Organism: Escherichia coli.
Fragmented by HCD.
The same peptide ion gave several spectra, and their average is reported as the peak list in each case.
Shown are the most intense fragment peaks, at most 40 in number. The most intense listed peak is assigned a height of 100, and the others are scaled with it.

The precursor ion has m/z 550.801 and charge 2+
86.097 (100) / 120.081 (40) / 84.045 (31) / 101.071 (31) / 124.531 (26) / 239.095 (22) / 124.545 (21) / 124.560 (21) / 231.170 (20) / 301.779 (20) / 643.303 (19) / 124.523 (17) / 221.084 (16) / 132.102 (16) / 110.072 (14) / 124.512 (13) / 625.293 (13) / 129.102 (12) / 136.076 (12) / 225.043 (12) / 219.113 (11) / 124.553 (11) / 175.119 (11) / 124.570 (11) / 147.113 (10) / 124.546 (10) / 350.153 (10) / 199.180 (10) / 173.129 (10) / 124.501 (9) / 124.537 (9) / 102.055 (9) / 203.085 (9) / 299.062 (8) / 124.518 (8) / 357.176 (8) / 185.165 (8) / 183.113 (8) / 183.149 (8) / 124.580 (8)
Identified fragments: [(132.102, "y1 +L"), (231.170, "y2 +V"), (357.176, "b3 +QDL"), (643.303, "b7"), (625.293, "b7-H2O"), (101.071, "a1"), (84.045, "imm Q-NH3"), (86.097, "imm L/I")]
Rank 1: QDLATGGVQVL (90%)
Elemental formula: C47H81N13O17
Theoretical neutral mass: 1099.5873 Da
Bonds covered: 4 of 10
From protein: Tol-Pal system protein TolB (tolB, P0A855)
Order not shown by the fragments: Q1-L3, A4-G7, V8-Q9